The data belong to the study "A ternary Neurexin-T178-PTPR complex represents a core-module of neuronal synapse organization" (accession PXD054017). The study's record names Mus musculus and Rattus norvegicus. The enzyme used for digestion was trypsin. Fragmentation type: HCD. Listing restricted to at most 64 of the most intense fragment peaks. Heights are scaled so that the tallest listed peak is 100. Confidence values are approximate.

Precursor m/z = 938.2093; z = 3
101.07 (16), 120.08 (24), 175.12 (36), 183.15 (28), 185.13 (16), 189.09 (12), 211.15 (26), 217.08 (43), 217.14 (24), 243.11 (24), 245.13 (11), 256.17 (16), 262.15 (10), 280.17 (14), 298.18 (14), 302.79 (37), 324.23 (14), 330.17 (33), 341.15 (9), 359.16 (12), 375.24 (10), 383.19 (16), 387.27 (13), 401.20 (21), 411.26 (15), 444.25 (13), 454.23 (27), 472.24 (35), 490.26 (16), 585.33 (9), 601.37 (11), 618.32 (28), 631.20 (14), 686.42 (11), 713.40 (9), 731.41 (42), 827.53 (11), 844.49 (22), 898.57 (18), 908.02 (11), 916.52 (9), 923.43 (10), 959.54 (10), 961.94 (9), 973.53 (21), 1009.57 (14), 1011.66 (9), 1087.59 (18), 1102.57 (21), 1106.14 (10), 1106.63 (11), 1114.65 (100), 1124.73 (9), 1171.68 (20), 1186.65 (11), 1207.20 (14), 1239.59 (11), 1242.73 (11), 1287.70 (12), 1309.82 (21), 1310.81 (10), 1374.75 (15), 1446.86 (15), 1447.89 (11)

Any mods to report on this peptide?
No reportable modification.

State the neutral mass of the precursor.
Using (m/z − 1.00728) × 3, the mass is 2811.606 Da.

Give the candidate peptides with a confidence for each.
SELAALPLSVQQEHGQLLALLAELLR
Match probability: 0.99

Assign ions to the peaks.
  101.07 immonium Q
  175.12 y1
  183.15 internal LP-CO
  185.13 internal LA
  189.09 a2
  211.15 internal LP
  217.08 b2
  256.17 internal LAA
  280.17 internal PLS-H2O
  298.18 internal PLS
  324.23 internal LPL
  330.17 b3
  383.19 b4-H2O
  401.20 b4
  411.26 internal LPLS
  444.25 a5
  454.23 b5-H2O
  472.24 b5
  585.33 b6
  601.37 y5
  827.53 y7
  898.57 y8
  908.02 y16-NH3^2
  916.52 y16^2
  1009.57 y18^2
  1011.66 y9
  1106.14 y20-NH3^2
  1106.63 b21^2
  1114.65 y20^2
  1124.73 y10
  1309.82 y12
  1446.86 y13

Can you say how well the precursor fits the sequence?
Taking 938.2026 as the calculated m/z, the error equals +7.2 ppm.